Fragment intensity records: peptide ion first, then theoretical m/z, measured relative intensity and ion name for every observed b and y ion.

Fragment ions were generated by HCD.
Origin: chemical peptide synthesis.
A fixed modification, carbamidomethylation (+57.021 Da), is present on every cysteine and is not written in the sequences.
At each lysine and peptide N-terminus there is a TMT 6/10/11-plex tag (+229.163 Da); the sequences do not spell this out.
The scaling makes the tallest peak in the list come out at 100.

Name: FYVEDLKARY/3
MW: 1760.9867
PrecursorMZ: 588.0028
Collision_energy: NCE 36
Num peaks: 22
182.081 5 y1
338.182 4 y2
377.239 23 b1
383.742 2 y4++
409.219 4 y3
440.284 100 y5++
497.798 20 y6++
540.302 38 b2
562.319 5 y7++
611.853 18 y8++
639.370 30 b3
677.395 38 b7++
693.385 31 y9++
712.913 25 b8++
768.413 21 b4
879.561 5 y5
883.440 83 b5
994.588 6 y6
996.524 5 b6
1123.631 9 y7
1222.699 6 y8
1385.763 4 y9

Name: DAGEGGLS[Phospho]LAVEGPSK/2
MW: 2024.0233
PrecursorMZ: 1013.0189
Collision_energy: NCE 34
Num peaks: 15
345.197 50 b1
376.276 63 y1
416.234 21 b2
463.308 8 y2
473.256 15 b3
560.361 34 y3
602.298 38 b4
617.382 100 y4
659.320 15 b5
716.341 21 b6
746.425 49 y5
829.425 21 b7
845.493 28 y6
916.530 23 y7
1029.614 12 y8

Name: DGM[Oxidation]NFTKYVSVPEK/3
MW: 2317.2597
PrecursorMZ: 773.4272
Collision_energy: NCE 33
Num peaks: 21
301.689 4 y3++
345.197 22 b1
376.276 38 y1
402.219 4 b2
505.318 5 y2
549.254 2 b3
602.371 100 y3
634.839 7 b7++
663.297 2 b4
701.440 11 y4
704.434 13 y8++
716.371 7 b8++
754.958 4 y9++
765.905 7 b9++
788.472 23 y5
809.421 8 b10++
828.492 3 y10++
858.955 3 b11++
885.514 5 y11++
887.540 9 y6
1050.603 21 y7

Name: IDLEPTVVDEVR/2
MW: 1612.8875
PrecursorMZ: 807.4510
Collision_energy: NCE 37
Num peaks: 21
175.119 45 y1
274.187 73 y2
343.254 29 b1
403.230 69 y3
458.281 100 b2
518.257 7 y4
571.365 27 b3
617.325 6 y5
700.408 99 b4
716.394 4 y6
797.461 4 b5
817.441 3 y7
898.508 25 b6
914.494 82 y8
997.577 20 b7
1043.537 14 y9
1096.645 8 b8
1156.621 54 y10
1211.672 22 b9
1271.648 37 y11
1340.715 14 b10

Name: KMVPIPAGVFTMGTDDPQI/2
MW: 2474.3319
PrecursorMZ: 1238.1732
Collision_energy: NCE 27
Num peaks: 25
357.213 63 y3
472.240 8 y4
587.428 5 b1
676.430 6 b9++
688.315 4 y6
718.469 5 b2
745.336 13 y7
749.965 7 b10++
800.488 13 b11++
817.537 28 b3
866.009 5 b12++
876.377 8 y8
894.519 6 b13++
945.043 7 b14++
977.424 9 y9
1002.557 15 b15++
1027.674 50 b5
1060.070 100 b16++
1124.493 5 y10
1172.626 19 b18++
1195.764 7 b7
1351.854 11 b9
1448.673 13 y14
1498.922 5 b10
1731.010 5 b12

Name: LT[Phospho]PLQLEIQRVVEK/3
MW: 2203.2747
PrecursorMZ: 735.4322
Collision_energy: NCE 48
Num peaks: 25
343.254 100 b1
376.276 79 y1
430.282 8 y5++
494.311 4 y6++
505.318 51 y2
524.268 12 b2
550.853 16 y7++
604.387 44 y3
615.374 3 y8++
621.321 3 b3
671.916 4 y9++
703.455 32 y4
734.405 9 b4
735.946 6 y10++
751.421 4 b10++
792.488 3 y11++
841.014 26 y12++
859.556 3 y5
862.464 5 b5
987.615 3 y6
1100.699 5 y7
1229.741 6 y8
1342.826 6 y9
1470.884 4 y10
1681.021 2 y12

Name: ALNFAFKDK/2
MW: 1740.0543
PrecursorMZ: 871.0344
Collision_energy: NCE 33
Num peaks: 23
301.207 40 b1
376.276 100 y1
414.291 32 b2
491.303 13 y2
498.318 3 y4++
528.334 28 b3
533.837 4 y5++
607.371 5 y6++
625.887 9 b7++
664.392 10 y7++
675.403 19 b4
683.400 59 b8++
720.934 14 y8++
746.440 21 b5
848.561 19 y3
893.508 11 b6
995.629 19 y4
1066.666 22 y5
1213.734 15 y6
1250.766 8 b7
1327.777 19 y7
1365.793 40 b8
1440.861 13 y8